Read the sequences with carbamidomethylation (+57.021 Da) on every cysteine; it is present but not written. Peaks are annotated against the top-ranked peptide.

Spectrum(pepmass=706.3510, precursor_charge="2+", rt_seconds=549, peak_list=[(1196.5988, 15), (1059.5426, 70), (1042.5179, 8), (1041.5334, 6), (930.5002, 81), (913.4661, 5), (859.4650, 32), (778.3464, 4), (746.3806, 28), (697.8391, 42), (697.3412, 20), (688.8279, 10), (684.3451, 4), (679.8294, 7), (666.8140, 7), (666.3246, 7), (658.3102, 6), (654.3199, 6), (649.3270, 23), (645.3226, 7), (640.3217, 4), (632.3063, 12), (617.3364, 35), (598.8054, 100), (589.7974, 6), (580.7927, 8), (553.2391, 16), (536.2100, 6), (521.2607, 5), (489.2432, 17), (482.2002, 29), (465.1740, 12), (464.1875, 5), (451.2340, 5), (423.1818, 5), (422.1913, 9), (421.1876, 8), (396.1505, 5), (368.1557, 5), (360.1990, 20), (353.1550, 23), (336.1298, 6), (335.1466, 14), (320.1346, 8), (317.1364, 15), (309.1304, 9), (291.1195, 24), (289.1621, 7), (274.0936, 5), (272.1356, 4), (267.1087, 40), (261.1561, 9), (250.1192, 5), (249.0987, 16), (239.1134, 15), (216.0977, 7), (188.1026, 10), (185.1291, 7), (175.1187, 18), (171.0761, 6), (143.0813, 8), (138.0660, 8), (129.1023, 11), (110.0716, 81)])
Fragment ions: 110.0716 [immonium H], 175.1187 [y1], 185.1291 [int. AL], 188.1026 [a2], 216.0977 [b2], 239.1134 [int. TH], 249.0987 [int. HE-H2O], 267.1087 [int. HE], 272.1356 [y2-NH3], 289.1621 [y2], 335.1466 [b3-H2O], 336.1298 [b3-NH3], 353.1550 [b3], 360.1990 [y3], 368.1557 [int. THE], 464.1875 [b4-H2O], 465.1740 [b4-NH3], 482.2002 [b4], 489.2432 [y4], 536.2100 [b5-NH3], 553.2391 [b5], 589.7974 [y10-H2O(2+)], 598.8054 [y10(2+)], 617.3364 [y5], 640.3217 [y11-H2O(2+)], 649.3270 [y11(2+)], 666.3246 [b6], 697.3412 [prec-H2O(2+)], 697.8391 [prec-NH3(2+)], 746.3806 [y6], 859.4650 [y7], 913.4661 [y8-NH3], 930.5002 [y8], 1041.5334 [y9-H2O], 1042.5179 [y9-NH3], 1059.5426 [y9], 1196.5988 [y10]
Peptide: NTHEALEKEANR
Est. probability: 99%
Modifications: none; Molecular formula: C57H94N20O22; Precursor error: +1.6 ppm; Bonds covered: 11 of 11

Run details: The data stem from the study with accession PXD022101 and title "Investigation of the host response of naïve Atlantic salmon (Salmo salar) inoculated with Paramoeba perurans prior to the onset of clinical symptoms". In terms of species, the sample is from Salmo salar. Sample details: material: blood serum. Digest: trypsin. Precursors were fragmented using HCD; instrument: Q Exactive.